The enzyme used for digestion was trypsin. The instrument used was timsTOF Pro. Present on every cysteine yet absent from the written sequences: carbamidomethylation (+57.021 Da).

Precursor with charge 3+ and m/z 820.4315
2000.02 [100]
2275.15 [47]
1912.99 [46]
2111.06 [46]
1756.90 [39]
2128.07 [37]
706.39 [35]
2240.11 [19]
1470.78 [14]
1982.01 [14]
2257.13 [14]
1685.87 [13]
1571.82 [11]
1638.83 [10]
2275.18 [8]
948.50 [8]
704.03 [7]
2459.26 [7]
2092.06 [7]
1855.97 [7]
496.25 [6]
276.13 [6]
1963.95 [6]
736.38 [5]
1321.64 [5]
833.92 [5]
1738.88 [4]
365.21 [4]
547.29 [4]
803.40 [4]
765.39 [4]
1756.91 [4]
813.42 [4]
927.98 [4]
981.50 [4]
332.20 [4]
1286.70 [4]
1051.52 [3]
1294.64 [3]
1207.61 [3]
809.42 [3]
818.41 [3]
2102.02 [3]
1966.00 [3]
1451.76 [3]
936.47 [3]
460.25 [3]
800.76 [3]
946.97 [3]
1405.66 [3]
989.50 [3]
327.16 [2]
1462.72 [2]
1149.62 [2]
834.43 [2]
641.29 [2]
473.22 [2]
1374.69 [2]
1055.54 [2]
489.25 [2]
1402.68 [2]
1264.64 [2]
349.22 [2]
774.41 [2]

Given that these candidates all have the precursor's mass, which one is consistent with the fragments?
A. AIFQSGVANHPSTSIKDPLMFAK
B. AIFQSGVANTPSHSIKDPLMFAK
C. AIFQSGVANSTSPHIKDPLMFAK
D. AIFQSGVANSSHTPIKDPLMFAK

It's B: AIFQSGVANTPSHSIKDPLMFAK.

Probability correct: 99%
Fragment matches:
2000.02  y19+
2275.15  y21+
1912.99  y18+
2111.06  y20-NH3+
2128.07  y20+
706.39  y6+
1470.78  y13+
1982.01  y19-H2O+
2257.13  y21-H2O+
1685.87  y15+
1571.82  y14+
1638.83  b16+
948.50  y18-NH3++
2459.26  p+
1855.97  y17+
496.25  y4+
276.13  int(FQ)
1738.88  y16-H2O+
365.21  y3+
547.29  b5+
803.40  y7-H2O+
1756.91  y16+
332.20  b3+
1286.70  y11+
460.25  b4+
989.50  b10+
1149.62  y10+
834.43  y15-H2O++
1055.54  y20-H2O++
489.25  int(PLMF)
774.41  b8+